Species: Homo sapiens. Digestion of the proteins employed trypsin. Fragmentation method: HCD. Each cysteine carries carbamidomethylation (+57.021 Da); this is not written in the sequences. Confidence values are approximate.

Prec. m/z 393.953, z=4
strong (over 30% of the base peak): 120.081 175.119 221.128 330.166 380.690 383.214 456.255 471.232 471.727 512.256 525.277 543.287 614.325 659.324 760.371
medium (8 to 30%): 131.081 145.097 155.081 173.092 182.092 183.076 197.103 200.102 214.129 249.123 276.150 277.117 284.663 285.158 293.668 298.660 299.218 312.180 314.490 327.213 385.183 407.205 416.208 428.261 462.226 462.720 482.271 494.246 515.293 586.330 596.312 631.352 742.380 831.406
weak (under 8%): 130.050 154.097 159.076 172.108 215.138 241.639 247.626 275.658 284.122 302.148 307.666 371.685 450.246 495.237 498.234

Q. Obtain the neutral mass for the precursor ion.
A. The value is 1571.783 Da, the product of (m/z − 1.00728) and 4.

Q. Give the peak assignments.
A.
* 512.256 = y4
* 383.214 = y3
* 659.324 = y5
* 543.287 = b5
* 471.727 = y8-NH3²⁺
* 120.081 = imm(F)
* 614.325 = b6
* 456.255 = b4
* 525.277 = b5-H2O
* 175.119 = y1
* 330.166 = y5²⁺
* 760.371 = y6
* 221.128 = TF-CO internal
* 471.232 = y8-H2O²⁺
* 380.690 = y6²⁺
* 586.330 = a6
* 416.208 = y7²⁺
* 312.180 = y2
* 214.129 = b2
* 515.293 = a5
* 197.103 = b2-NH3
* 249.123 = TF internal
* 428.261 = a4
* 155.081 = AT-H2O internal
* 494.246 = y4-H2O
* 327.213 = b3
* 742.380 = b7
* 145.097 = AT-CO internal
* 131.081 = SA-CO internal
* 277.117 = FQ[+0.9840] internal
* 831.406 = y7
* 200.102 = AQ internal
* 173.092 = AT internal
* 596.312 = b6-H2O
* 407.205 = y7-H2O²⁺
* 298.660 = b6-H2O²⁺
* 299.218 = a3
* 371.685 = y6-H2O²⁺
* 172.108 = AQ-CO internal
* 307.666 = b6²⁺
* 159.076 = SA internal

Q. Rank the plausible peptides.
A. GRLESAQATFQ[+0.9840]AHR (confidence 0.99)

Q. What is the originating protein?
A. Arfaptin-2 (ARFIP2, P53365), residues 256 to 269.

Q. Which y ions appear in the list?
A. y1, y2, y3, y4, y5, y6 and y7.

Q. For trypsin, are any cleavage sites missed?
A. Count: 1. Location: after R2.